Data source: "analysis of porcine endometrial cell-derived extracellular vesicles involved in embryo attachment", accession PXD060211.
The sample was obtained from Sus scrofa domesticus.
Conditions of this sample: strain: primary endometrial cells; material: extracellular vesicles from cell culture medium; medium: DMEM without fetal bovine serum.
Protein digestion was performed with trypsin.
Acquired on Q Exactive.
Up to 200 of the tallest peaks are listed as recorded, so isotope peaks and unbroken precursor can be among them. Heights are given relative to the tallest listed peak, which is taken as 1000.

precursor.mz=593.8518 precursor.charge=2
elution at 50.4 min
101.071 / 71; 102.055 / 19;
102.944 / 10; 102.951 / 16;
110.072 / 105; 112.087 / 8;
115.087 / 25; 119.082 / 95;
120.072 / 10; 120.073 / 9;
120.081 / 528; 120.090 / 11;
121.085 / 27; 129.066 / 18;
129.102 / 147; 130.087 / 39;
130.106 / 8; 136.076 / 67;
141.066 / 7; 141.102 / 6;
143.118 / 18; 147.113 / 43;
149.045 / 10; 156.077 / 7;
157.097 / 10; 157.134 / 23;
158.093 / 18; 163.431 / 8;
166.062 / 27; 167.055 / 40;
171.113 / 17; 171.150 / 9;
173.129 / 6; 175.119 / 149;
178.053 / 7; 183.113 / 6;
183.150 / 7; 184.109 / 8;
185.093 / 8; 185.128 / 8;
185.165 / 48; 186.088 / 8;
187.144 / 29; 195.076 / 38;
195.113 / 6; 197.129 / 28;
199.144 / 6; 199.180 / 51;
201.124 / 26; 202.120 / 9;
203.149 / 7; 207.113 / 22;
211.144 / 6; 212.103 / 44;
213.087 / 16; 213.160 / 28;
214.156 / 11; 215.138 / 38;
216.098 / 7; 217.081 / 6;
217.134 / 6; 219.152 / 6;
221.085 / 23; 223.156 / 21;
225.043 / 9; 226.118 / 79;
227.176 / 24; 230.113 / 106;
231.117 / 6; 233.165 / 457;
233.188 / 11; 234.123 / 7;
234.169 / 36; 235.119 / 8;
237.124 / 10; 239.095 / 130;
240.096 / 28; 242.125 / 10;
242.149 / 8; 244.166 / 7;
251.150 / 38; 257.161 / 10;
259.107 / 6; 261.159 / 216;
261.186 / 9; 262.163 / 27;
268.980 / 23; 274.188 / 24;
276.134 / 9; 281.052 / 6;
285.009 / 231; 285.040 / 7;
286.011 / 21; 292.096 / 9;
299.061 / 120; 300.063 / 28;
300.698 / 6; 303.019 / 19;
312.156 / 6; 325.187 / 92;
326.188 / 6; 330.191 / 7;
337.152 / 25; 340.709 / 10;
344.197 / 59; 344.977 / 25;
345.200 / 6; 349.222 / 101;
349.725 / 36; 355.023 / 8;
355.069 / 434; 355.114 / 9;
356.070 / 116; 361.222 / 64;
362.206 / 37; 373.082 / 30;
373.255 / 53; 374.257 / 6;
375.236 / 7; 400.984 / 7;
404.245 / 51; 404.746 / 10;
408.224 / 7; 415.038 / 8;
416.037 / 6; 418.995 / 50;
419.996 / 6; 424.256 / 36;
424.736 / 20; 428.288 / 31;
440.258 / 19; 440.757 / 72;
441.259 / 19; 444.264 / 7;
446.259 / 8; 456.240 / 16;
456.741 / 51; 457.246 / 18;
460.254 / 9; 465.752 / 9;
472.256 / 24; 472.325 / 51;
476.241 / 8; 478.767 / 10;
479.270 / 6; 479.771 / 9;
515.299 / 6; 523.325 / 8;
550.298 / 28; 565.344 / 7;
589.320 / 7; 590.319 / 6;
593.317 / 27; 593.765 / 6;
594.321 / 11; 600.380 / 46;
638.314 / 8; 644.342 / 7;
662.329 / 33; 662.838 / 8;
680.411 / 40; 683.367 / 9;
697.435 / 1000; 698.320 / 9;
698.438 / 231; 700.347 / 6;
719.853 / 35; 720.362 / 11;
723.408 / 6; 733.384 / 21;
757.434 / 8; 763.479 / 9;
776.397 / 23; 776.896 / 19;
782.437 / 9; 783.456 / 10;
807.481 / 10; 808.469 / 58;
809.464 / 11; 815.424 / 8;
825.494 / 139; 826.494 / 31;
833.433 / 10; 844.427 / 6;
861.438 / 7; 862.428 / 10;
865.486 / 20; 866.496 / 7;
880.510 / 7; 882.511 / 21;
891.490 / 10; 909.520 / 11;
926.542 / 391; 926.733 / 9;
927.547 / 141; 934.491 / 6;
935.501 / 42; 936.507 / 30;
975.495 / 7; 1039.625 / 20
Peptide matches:
  FLTQPQVVVR 0.99
Modifications: none; Calculated mass: 1185.6870 Da; Cleavages seen: 9 of 9; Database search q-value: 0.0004; Organism: Sus scrofa; Observed mass: 1185.689 Da; Stretches of unproven order: none
Assignments: 101.07: Q immonium, 112.09: R-NH3 immonium, 120.08: F immonium, 121.09: F immonium+i, 158.09: y1-NH3, 171.15: int VV-CO, 175.12: y1, 187.14: int LT-CO, 197.13: int LT-H2O, 199.14: int VV, 202.12: int TQ-CO, 212.10: int TQ-H2O, 215.14: int LT, 226.12: int QP, 230.11: int TQ, 231.12: int TQ+i, 233.17: a2, 234.17: a2+i, 257.16: y2-NH3, 261.16: b2, 262.16: b2+i, 274.19: y2, 300.70: y5^2, 325.19: int PQV, 326.19: int PQV+i, 340.71: y6-NH3^2, 344.20: b3-H2O, 345.20: b3-H2O+i, 349.22: y6^2, 349.73: y6^2+i, 362.21: b3, 373.26: y3, 374.26: y3+i, 424.26: int PQVV, 472.26: b4-H2O, 472.33: y4, 523.33: int PQVVV, 600.38: y5, 680.41: y6-NH3, 697.44: y6, 698.44: y6+i, 808.47: y7-NH3, 825.49: y7, 826.49: y7+i, 909.52: y8-NH3, 926.54: y8, 927.55: y8+i, 1039.63: y9